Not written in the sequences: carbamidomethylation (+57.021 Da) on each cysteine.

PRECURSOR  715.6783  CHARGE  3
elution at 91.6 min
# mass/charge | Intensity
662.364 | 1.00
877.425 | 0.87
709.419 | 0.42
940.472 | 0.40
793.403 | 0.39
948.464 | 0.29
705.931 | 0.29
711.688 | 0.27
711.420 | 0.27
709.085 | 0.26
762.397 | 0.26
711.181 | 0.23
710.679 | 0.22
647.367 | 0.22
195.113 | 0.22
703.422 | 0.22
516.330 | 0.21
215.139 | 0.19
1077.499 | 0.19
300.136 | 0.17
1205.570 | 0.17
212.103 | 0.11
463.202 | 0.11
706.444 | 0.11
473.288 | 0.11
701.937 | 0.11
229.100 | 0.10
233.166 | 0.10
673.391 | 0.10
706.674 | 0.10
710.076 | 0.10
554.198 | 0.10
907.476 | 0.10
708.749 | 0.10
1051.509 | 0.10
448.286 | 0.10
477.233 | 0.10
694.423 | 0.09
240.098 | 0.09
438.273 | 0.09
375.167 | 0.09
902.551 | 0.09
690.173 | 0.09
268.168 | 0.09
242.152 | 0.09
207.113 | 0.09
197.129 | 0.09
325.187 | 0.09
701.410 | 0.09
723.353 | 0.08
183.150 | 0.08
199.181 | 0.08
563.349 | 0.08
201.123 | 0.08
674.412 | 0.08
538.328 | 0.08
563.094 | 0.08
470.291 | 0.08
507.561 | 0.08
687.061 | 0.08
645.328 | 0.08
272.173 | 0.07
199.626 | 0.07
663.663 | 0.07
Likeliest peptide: RVFIMDDAEQFMPNYLR 99%
Modifications: none; Molecular formula: C96H145N25O27S2; Monoisotopic mass: 2144.0183 Da; Precursor error: -2.4 ppm; Backbone bonds with an ion: 9 of 16; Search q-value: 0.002; Cleavage: one end was not made by the enzyme
Fragment ions: 375.167 PNY internal, 516.330 b4, 647.367 b5, 662.364 y5, 762.397 b6, 793.403 y6, 877.425 b7, 940.472 y7, 948.464 b8, 1051.509 y8-NH3, 1077.499 b9, 1205.570 b10

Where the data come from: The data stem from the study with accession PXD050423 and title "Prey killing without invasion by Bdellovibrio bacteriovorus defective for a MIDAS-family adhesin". Experimental condition: organism: Escherichia coli prey with Bdellovibrio bacteriovorus predator; strain: B. bacteriovorus HD100 Δbd0875 on E. coli S17-1; material: empty bdelloplasts enriched by Percoll gradient; genotype: predator deletion of bd0875 (MIDAS adhesin). Digestion was done with trypsin. Mass spectrometer: Q Exactive. Fragmentation method: HCD.